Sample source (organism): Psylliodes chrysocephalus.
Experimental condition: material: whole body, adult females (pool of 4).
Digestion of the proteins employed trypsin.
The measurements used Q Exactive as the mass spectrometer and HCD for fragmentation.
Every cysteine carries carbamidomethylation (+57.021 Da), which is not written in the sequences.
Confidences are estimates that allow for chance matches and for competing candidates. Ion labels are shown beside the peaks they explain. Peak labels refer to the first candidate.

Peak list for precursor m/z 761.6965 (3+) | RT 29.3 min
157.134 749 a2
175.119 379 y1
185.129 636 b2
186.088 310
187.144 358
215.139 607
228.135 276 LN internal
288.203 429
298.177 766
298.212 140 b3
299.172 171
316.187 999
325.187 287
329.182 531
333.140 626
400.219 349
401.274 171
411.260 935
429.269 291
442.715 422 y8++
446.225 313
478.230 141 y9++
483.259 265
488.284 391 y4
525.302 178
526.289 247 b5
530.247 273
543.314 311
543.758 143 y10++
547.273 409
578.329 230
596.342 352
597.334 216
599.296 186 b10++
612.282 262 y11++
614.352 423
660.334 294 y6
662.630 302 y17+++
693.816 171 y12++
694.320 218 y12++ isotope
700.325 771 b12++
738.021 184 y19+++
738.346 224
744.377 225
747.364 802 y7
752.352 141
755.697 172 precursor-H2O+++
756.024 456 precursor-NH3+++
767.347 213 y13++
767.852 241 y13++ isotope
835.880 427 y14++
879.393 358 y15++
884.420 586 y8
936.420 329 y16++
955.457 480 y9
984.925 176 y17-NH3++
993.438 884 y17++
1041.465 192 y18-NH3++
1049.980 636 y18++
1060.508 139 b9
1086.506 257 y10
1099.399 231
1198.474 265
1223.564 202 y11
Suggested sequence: ALLNNSHFYHMAHSGDLAER
How sure: 0.99
Theoretical neutral mass: 2282.0651 Da
Cleavages seen: 16 of 19
Species: Psylliodes chrysocephalus
Order not shown by the fragments: G15-D16, L17-E19